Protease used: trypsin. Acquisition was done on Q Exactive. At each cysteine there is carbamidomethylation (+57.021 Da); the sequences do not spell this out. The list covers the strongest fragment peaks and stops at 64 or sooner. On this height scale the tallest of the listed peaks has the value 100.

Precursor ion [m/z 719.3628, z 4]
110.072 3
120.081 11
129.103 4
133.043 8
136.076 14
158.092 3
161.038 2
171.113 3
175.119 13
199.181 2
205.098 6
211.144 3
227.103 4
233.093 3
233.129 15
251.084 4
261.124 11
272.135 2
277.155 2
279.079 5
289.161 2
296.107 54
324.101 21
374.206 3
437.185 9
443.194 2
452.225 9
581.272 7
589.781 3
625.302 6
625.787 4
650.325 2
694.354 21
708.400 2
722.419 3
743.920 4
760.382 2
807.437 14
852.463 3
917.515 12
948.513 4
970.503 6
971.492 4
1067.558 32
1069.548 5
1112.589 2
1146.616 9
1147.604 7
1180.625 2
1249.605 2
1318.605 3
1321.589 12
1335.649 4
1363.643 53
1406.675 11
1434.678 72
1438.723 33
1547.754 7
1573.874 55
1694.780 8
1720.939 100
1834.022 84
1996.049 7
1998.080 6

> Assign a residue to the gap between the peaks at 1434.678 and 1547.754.
The step is 113.076; leucine or isoleucine (L/I) has residue mass 113.084 and matches it.

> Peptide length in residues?
The peptide has 25 residues.

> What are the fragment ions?
175.119 y1 +R, 289.161 y2 +N, 452.225 y3 +Y, 581.272 y4 +E, 694.354 y5 +I, 807.437 y6 +I, 970.503 y7 +Y, 1067.558 y8 +P, 1180.625 y9 +L, 171.113 b2 +IG, 589.781 b11^2, 1249.605 b12 +A, 625.302 b12^2, 1363.643 b13 +N, 1434.678 b14 +A, 1547.754 b15 +I, 1694.780 b16 +M(+15.99), 1147.604 b21^2, 158.092 y1-NH3, 272.135 y2-NH3, 1335.649 a13, 1406.675 a14, 374.206 internal-LPY, 110.072 Imm-H, 120.081 Imm-F, 136.076 Imm-Y

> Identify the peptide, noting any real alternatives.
{"IGGEFHLTHGEANAIM(+15.99)LPYIIEYNR": 0.99}
Probable second peptide in the scan: CYLFSALRPTPELSYAIR (3+, m/z 719.71): 324.101 b2, 437.185 b3, 722.419 y6, 948.513 y8, 1146.616 y10, 1573.874 y14, 1720.939 y15, 1834.022 y16